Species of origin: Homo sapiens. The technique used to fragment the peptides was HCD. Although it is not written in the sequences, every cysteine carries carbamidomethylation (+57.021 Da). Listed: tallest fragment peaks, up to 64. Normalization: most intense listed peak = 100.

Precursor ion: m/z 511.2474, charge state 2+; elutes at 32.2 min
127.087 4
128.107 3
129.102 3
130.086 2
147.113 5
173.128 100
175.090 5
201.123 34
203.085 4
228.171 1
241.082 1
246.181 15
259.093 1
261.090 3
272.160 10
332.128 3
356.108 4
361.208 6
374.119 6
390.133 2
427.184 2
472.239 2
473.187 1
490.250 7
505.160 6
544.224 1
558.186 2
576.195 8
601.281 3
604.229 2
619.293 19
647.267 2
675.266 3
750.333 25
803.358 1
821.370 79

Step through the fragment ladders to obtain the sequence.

The precursor sits at m/z 511.2474 with charge 2+, so the neutral mass is 1020.480 Da.

For the y series, read from the C-terminus and start from water plus a proton (19.018):
y1 147.113: +128.095 = K
y2 246.181: +99.068 = V
y3 361.208: +115.027 = D
y4 490.250: +129.042 = E
y5 619.293: +129.043 = E
y6 750.333: +131.040 = M
y7 821.370: +71.037 = A
Subtracting the last y ion from MH+: 200.12 = tentatively L/I + S, or T + V, order unknown

The b ions, taken from the N-terminus, build up from a proton (1.007):
b2 201.123: +200.116 = tentatively L/I + S, or T + V, order unknown
b3 272.160: +71.037 = A

That gives [200.116]AMEEDVK; these steps do not settle the rest.

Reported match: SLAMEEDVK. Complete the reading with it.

200.116 = SL (calculated 200.116)
Whole peptide: calculated 1020.480 Da, measured 1020.480.

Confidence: 0.99
Identified fragments: a2 = 173.128, y7 = 821.370, b2 = 201.123, y6 = 750.333, y5 = 619.293, y2 = 246.181, b3 = 272.160, y4 = 490.250, internal EED = 374.119, internal MEED = 505.160, y3 = 361.208, y1 = 147.113, internal AM-CO = 175.090, internal EED-H2O = 356.108, internal AM = 203.085, y1-H2O = 129.102, internal AME = 332.128, y5-H2O = 601.281, internal ME = 261.090, y1-NH3 = 130.086, internal MEE = 390.133, y4-H2O = 472.239, y2-H2O = 228.171, y7-H2O = 803.358, internal EE = 259.093, internal EEDV = 473.187, internal EE-H2O = 241.082